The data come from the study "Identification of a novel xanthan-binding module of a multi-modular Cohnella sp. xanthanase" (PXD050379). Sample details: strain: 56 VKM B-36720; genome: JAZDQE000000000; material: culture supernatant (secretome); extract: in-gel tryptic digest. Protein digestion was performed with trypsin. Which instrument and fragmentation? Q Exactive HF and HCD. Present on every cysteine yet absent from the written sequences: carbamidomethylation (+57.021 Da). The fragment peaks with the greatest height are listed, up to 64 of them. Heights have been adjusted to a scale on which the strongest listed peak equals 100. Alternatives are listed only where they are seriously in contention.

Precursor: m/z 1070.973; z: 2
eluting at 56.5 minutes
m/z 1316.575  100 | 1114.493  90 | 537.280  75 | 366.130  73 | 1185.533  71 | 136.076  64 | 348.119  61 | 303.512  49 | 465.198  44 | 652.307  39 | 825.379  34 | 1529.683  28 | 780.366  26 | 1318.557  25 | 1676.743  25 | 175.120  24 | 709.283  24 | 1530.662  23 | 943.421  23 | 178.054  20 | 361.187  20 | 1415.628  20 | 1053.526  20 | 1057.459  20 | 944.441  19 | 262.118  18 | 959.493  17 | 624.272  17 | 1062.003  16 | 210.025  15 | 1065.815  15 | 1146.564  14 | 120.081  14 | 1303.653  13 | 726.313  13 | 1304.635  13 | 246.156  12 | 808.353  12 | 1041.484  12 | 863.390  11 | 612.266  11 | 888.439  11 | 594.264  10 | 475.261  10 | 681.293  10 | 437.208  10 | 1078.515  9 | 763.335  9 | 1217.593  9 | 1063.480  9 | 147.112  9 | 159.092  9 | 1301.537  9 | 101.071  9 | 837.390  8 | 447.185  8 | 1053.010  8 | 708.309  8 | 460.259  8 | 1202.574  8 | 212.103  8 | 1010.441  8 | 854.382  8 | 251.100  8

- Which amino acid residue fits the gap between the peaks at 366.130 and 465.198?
  The residue matching the gap of 99.068 is valine (V), residue mass 99.068.

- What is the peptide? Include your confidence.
  DSYVFNVMAGNYQN[Deamidated]GSFAR (99%)

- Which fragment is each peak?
  175.120  y1+
246.156  y2+
537.280  y5+
652.307  y6+
780.366  y7+
943.421  y8+
1057.459  y9+
1114.493  y10+
1185.533  y11+
1316.575  y12+
1415.628  y13+
1529.683  y14+
1676.743  y15+
366.130  b3+
465.198  b4+
612.266  b5+
726.313  b6+
825.379  b7+
763.335  y7-NH3+
348.119  b3-H2O+
447.185  b4-H2O+
594.264  b5-H2O+
709.283  b6-NH3+
808.353  b7-NH3+
1010.441  b9-NH3+
262.118  internal FN
361.187  internal VFN
460.259  internal VFNV
101.071  imm(Q)
120.081  imm(F)
136.076  imm(Y)

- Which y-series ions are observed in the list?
  y1, y2, y5, y6, y7, y8, y9, y10, y11, y12, y13, y14 and y15.

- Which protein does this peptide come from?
  Outer membrane lipoprotein carrier protein LolA (KB449_20675, A0ABT6TL09, Cohnella hashimotonis), residues 143 to 161.

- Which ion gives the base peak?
  The signal at m/z 1316.575 corresponds to y12+, namely the last 12 residues (MAGNYQNGSFAR), charge 1+.